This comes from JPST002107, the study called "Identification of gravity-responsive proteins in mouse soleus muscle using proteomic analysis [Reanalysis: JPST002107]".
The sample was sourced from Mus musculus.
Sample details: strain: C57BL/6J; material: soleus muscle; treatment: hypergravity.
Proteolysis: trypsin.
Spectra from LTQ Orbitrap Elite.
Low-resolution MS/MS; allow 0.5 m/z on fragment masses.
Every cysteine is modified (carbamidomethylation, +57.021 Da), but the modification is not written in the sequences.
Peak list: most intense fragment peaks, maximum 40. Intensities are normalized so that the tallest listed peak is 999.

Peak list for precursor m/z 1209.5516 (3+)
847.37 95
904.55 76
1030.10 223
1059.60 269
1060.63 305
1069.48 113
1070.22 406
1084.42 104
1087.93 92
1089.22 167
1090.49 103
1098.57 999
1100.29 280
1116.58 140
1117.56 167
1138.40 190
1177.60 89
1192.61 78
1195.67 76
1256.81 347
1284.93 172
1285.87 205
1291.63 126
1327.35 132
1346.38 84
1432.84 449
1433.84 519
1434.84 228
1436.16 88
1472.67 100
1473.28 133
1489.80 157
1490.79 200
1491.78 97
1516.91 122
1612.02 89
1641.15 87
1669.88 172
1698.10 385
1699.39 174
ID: no peptide assigned
Neutral mass: 3625.633 Da